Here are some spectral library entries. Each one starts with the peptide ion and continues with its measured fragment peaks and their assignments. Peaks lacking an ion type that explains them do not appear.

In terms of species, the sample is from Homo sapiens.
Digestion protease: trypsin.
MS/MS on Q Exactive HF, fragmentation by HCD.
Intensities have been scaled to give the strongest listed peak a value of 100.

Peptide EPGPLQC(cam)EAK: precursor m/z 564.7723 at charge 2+
507.223: 100 [y4+];
209.092: 86 [b2-H2O+];
635.282: 82 [y5+];
155.081: 64 [int. PG];
902.449: 60 [y8+];
127.087: 59 [int. PG-CO];
218.150: 59 [y2+];
618.258: 54 [y5-NH3+];
129.102: 49 [y1-H2O+];
147.113: 44 [y1+];
748.363: 41 [y6+];
476.249: 29 [b5-H2O+];
268.165: 24 [int. GPL];
130.087: 21 [y1-NH3+];
617.277: 20 [y5-H2O+];
845.422: 20 [y7+];
347.191: 19 [y3+];
451.725: 17 [y8++];
423.211: 17 [y7++];
396.222: 16 [int. GPLQ];
329.185: 15 [y3-H2O+];
363.167: 14 [b4-H2O+];
199.109: 13 [a2+]
How sure: 99%

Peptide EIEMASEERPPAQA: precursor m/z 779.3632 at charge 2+
1055.512: 100 [y10+];
984.474: 95 [y9+];
215.139: 85 [a2+];
243.134: 70 [b2+];
354.166: 67 [b3-H2O+];
483.259: 55 [y5+];
372.177: 53 [b3+];
768.396: 43 [y7+];
261.091: 35 [int. EM];
897.444: 35 [y8+];
233.096: 34 [int. EM-CO]
How sure: 99%

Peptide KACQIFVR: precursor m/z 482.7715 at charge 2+
836.444: 100 [y7+];
765.407: 66 [y6+];
175.119: 40 [y1+];
421.254: 17 [y3+];
183.112: 16 [b2-NH3+];
662.394: 15 [y5+];
534.339: 14 [y4+];
200.139: 11 [b2+];
120.081: 8 [imm. F];
129.113: 7 [imm. R];
274.185: 7 [y2+];
404.228: 6 [y3-NH3+];
414.184: 6 [b4-NH3+];
345.160: 5 [int. CQI];
257.159: 5 [y2-NH3+];
645.377: 5 [y5-NH3+];
691.357: 4 [b6+];
416.199: 4 [int. ACQI]
How sure: 99%

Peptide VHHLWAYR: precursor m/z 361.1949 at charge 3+
110.072: 100 [imm. H];
409.219: 81 [y3+];
175.119: 77 [y1+];
159.092: 77 [imm. W];
595.297: 64 [y4+];
374.192: 51 [b3+];
708.379: 44 [y5+];
251.151: 29 [int. HL];
275.124: 28 [int. HH];
356.184: 26 [b3-H2O+];
338.182: 22 [y2+];
136.075: 21 [imm. Y];
845.439: 17 [y6+];
223.155: 16 [int. HL-CO];
158.093: 14 [y1-NH3+];
237.134: 10 [b2+]
How sure: 99%

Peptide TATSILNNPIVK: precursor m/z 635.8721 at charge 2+
797.488: 100 [y7+];
173.092: 69 [b2+];
145.097: 59 [a2+];
684.406: 44 [y6+];
456.317: 40 [y4+];
997.613: 30 [y9+];
343.160: 30 [b4-H2O+];
910.578: 27 [y8+];
147.113: 25 [y1+];
1098.654: 21 [y10+];
284.160: 17 [int. TSI-H2O];
570.357: 15 [y5+];
246.181: 14 [y2+];
189.087: 14 [int. TS];
274.139: 14 [b3+];
130.086: 13 [y1-NH3+];
171.076: 12 [int. TS-H2O];
129.102: 11 [y1-H2O+];
456.246: 10 [b5-H2O+];
256.130: 9 [b3-H2O+];
228.135: 7 [int. LN];
302.170: 6 [int. TSI];
173.128: 6 [int. SI-CO];
310.213: 6 [int. PIV];
201.124: 5 [int. SI];
342.178: 4 [int. LNN]
How sure: 99%